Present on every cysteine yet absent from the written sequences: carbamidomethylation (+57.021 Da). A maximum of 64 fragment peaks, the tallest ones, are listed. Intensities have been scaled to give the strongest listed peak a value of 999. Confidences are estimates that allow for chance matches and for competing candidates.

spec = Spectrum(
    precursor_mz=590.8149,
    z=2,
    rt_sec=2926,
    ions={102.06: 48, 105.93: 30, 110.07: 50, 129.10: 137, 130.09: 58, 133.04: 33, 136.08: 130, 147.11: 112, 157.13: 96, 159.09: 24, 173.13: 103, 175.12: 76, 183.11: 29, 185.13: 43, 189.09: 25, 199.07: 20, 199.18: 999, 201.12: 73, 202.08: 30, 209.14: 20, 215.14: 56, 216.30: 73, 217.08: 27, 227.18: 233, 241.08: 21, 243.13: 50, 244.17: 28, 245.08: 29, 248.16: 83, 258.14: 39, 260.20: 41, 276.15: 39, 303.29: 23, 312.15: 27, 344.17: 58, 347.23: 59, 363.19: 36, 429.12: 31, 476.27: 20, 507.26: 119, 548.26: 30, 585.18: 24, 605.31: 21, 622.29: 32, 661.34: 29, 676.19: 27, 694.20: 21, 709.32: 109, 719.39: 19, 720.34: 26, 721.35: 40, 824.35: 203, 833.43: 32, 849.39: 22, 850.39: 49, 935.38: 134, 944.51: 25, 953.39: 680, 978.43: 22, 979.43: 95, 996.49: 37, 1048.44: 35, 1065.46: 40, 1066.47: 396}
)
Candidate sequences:
  ALYNSIKN[+0.9840]EK (confidence 0.65)
Observed mass: 1179.615 Da
Peak assignments:
  147.11 y1
  276.15 y2
  719.39 y6
  833.43 y7
  996.49 y8
  185.13 b2
  129.10 y1-H2O
  130.09 y1-NH3
  258.14 y2-H2O
  157.13 a2
  102.06 immonium E
  136.08 immonium Y

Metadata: Source species: Homo sapiens. Experimental condition: material: brain tissue; clinical group: idiopathic Parkinson's disease. Enzyme: trypsin. Which instrument and fragmentation? Q Exactive HF and HCD.